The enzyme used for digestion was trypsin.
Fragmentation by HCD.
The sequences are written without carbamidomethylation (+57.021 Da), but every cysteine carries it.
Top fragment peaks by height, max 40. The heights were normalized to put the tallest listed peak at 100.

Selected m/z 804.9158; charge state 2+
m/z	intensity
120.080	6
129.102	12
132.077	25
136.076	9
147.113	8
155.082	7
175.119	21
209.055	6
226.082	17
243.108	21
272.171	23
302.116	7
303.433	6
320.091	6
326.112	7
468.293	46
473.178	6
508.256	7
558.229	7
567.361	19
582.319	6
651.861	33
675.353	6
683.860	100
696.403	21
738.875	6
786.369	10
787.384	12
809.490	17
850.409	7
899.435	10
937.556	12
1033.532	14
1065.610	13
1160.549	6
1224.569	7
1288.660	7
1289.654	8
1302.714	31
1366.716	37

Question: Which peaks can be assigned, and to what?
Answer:
175.119,y1
272.171,y2
468.293,y4
567.361,y5
696.403,y6
809.490,y7
1065.610,y9
1366.716,y12
683.860,y12++
243.108,b2
1302.714,y12-CH4SO
651.861,y12-CH4SO++
675.353,y12-NH3++
226.082,b2-NH3
155.082,internal PG
302.116,internal PGM(+15.99)

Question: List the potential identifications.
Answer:
- NQPGM(+15.99)QQIEVPVPR (confident)

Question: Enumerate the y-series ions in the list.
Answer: y1, y2, y4, y5, y6, y7, y9 and y12.

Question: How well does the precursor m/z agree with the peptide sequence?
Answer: Calculation gives m/z 804.9118, hence an error of +5.0 ppm.

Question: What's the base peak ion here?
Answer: m/z 683.860 is assigned as y12++, that is, the last 12 residues (PGMQQIEVPVPR), charge 2+.